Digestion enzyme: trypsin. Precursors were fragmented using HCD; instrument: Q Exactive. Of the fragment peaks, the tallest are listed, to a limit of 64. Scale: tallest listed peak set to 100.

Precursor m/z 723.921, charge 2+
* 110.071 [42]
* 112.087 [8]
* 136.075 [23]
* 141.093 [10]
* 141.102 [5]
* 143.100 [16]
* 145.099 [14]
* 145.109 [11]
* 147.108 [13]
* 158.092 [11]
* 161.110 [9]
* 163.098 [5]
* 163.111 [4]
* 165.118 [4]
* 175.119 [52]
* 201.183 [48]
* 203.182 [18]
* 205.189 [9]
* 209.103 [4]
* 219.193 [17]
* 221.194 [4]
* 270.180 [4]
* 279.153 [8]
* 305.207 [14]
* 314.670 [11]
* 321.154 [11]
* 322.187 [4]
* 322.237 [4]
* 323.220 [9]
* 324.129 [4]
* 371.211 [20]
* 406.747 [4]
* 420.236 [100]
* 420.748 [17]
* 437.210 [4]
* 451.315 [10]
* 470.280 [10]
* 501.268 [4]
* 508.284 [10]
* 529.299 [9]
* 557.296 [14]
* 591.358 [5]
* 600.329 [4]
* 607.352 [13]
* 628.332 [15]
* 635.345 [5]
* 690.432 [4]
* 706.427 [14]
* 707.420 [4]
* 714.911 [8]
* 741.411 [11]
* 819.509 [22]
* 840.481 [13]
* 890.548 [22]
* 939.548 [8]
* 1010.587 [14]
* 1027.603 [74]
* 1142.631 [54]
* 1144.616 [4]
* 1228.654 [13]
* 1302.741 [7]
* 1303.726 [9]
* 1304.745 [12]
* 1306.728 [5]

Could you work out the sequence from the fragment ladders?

The precursor appears at m/z 723.921 with charge 2+; its neutral mass is 1445.827 Da.

y ladder (C-terminus first), start = water + proton (19.018):
y1 175.119: +156.101 = R
y? 508.284: +333.165 = perhaps F + W (order unknown)
y? 607.352: +99.068 = V
y? 706.427: +99.075 = V
y? 819.509: +113.082 = L/I
y? 890.548: +71.039 = A
y? 1027.603: +137.055 = H
Whole peptide (MH+) minus the last y ion: 419.23 = D with the terminal +304.21

b series, N-terminal residue first, counted from a proton (1.007):
b1 420.236: +419.229 = D with the terminal +304.21
b2 557.296: +137.060 = H
b3 628.332: +71.036 = A
b4 741.411: +113.079 = L/I
b5 840.481: +99.070 = V
b6 939.548: +99.067 = V
b7 1010.587: +71.039 = A
Gap between the last b ion and the whole peptide (MH+, less water): 418.24 = an unread stretch

From b 1010.587, y 175.119 and the neutral mass: 262.14 = perhaps V + Y (order unknown)

Combined: [iTRAQ8plex]-DHALVVA[262.14 Da]R. These steps give only the mass of each gap. Read L as L or I.

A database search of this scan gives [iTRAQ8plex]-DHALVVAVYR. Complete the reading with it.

262.14 = VY (calculated 262.132)
Whole peptide: calculated 1445.830 Da, measured 1445.827.

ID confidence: very strong, 99%
Matched peaks:
ion	m/z
immonium H	110.071
immonium R-NH3	112.087
immonium Y	136.075
y1-NH3	158.092
y1	175.119
HA internal	209.103
VVA internal	270.180
y2-NH3	321.154
HAL internal	322.187
b1	420.236
b5^2+	420.748
b6^2+	470.280
y4	508.284
a2	529.299
b2	557.296
a3	600.329
y5	607.352
b3	628.332
y6	706.427
p-H2O^2+	714.911
b4	741.411
y7	819.509
b5	840.481
y8	890.548
b6	939.548
b7	1010.587
y9	1027.603